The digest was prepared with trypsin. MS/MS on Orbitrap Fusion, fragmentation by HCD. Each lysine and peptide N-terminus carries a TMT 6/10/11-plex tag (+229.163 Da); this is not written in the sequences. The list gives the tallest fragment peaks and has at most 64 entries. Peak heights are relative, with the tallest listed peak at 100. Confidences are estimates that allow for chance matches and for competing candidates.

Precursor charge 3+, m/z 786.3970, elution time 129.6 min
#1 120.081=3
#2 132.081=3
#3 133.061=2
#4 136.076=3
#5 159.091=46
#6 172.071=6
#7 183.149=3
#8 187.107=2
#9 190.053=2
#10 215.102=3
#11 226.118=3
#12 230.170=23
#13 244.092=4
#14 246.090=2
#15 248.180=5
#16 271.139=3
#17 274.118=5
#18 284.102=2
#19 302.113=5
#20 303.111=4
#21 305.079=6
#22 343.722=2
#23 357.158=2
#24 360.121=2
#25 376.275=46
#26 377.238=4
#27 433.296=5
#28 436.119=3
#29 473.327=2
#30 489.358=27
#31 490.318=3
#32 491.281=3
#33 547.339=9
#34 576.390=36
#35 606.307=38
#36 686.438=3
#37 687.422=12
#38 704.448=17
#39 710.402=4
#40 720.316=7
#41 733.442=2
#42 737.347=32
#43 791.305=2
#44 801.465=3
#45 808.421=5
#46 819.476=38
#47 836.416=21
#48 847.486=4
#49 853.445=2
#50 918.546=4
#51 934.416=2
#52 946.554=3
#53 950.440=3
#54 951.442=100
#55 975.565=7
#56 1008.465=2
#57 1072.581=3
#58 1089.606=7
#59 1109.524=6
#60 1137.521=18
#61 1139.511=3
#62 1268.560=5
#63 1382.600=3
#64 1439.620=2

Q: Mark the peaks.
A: {"immonium F": 120.081, "immonium W": 159.091, "internal NG": 172.071, "internal VD-CO": 187.107, "internal VD": 215.102, "whole tag": 230.170, "internal DQ": 244.092, "internal MN": 246.090, "internal NGV": 271.139, "internal DW-CO": 274.118, "internal DW": 302.113, "internal MNG": 303.111, "y4-H2O++": 343.722, "y1": 376.275, "b1": 377.238, "y2": 489.358, "b2": 491.281, "y3": 576.390, "b3": 606.307, "y4-H2O": 686.438, "y4-NH3": 687.422, "y4": 704.448, "b4-NH3": 720.316, "b4": 737.347, "y5-H2O": 801.465, "a5": 808.421, "y5": 819.476, "b5": 836.416, "y6": 918.546, "b6-NH3": 934.416, "b6": 951.442, "y7": 975.565, "y8-NH3": 1072.581, "y8": 1089.606, "a7": 1109.524, "b7": 1137.521, "b8": 1268.560, "b9": 1382.600, "b10": 1439.620}

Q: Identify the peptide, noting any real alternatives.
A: FNDMVDWMNGVDQSLK (prob. 0.90)

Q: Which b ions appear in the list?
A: b1, b2, b3, b4, b5, b6, b7, b8, b9 and b10.

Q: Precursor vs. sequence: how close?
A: Error +4.0 ppm vs. calculated m/z 786.3939.

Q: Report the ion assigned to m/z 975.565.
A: The peak at m/z 975.565 is assigned to y7, which represents the last 7 residues (GVDQSLK), charge 1+.

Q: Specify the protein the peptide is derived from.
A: Muscle-specific protein 300 kDa (Msp300, M9MRD1), residues 1719 to 1734.